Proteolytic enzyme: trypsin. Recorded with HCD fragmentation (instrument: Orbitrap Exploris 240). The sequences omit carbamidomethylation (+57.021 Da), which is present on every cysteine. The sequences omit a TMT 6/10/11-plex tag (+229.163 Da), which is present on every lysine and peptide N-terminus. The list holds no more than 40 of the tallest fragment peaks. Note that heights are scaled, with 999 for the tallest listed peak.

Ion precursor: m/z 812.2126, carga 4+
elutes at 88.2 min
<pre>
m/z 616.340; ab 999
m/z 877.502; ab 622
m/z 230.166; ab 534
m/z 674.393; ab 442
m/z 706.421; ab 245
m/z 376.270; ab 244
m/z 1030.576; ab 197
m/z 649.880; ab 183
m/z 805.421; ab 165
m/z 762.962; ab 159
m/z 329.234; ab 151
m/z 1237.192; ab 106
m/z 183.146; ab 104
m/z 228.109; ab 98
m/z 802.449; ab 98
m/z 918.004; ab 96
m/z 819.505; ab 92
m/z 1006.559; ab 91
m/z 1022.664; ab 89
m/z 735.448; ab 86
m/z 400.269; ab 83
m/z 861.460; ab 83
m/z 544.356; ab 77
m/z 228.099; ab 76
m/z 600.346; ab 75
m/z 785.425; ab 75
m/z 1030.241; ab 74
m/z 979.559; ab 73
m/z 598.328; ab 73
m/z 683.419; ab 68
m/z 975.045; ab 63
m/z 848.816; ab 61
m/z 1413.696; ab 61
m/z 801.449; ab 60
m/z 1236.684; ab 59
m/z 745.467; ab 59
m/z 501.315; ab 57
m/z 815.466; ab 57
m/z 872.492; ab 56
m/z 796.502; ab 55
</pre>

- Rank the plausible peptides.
  1. VATDPKEVLLLMSACKQPSNK (99%)

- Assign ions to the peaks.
  230.166 → whole tag
329.234 → b1+
376.270 → y1+
400.269 → b2+
501.315 → b3+
598.328 → b4-H2O+
600.346 → b7++
616.340 → b4+
649.880 → b8++
674.393 → y4+
683.419 → int(PKEV)
706.421 → b9++
762.962 → b10++
785.425 → y5-NH3+
796.502 → int(PKEVL)
802.449 → y5+
815.466 → b16+++
819.505 → b11++
861.460 → y11++
877.502 → y17+++
918.004 → y12++

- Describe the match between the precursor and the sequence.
  The m/z should be 812.2247 in theory, so the error is -15.0 ppm.

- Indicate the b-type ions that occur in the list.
  b1, b2, b3, b4, b7, b8, b9, b10, b11 and b16.